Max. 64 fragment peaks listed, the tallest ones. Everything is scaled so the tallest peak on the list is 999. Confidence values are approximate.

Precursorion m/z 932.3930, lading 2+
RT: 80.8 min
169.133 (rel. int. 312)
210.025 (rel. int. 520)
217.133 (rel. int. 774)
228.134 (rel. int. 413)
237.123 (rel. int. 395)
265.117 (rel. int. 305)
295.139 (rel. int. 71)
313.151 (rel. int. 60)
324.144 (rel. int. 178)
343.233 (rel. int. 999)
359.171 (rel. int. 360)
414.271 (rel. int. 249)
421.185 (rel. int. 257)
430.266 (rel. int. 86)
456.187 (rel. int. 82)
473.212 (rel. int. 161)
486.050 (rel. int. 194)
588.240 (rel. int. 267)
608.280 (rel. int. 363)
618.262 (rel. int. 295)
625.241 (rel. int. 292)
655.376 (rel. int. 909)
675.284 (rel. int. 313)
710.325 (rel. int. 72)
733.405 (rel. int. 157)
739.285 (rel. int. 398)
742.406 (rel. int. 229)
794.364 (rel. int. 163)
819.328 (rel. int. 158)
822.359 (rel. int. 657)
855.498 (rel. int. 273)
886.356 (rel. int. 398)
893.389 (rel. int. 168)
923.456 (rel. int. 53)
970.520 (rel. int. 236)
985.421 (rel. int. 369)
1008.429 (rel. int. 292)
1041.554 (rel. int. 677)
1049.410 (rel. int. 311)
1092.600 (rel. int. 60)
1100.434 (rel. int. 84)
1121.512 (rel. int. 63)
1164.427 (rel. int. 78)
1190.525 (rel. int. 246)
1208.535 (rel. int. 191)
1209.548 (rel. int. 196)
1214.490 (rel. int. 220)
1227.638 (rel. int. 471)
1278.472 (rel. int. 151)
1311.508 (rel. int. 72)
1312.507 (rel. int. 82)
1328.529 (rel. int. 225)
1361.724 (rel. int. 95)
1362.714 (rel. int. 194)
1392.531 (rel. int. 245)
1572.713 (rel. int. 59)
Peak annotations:
421.185 → y3 +C[+57.0215]NK
625.241 → y5 +GM[+15.9949]
739.285 → y6 +N
886.356 → y7 +F
1049.410 → y8 +Y
1164.427 → y9 +D
1278.472 → y10 +N
1392.531 → y11 +N
228.134 → b2 +IN
675.284 → y6-64
822.359 → y7-64
985.421 → y8-64
1214.490 → y10-64
1328.529 → y11-64
Interpretation: INPFNNDYFNGM[+15.9949]C[+57.0215]NK
ID confidence: 99%
PTMs: oxidation on M12 and carbamidomethylation on C13 | Calculated mass: 1862.7716 Da | Share of listed intensity explained: 28% | Bond coverage: 9 of 14 | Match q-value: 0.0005 | Protein match: Complement component C9 (c9, A0A1S3LT49) | Taxon: Salmo salar | Precursor neutral mass: 1862.771 Da | Order taken from the database: I1-N2, P3-F4, G11-M12, C13-K15

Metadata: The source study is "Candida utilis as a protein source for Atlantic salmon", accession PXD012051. Sampled organism(s): Salmo salar. The sample: material: blood plasma. Proteolytic enzyme: trypsin. Instrument = Q Exactive.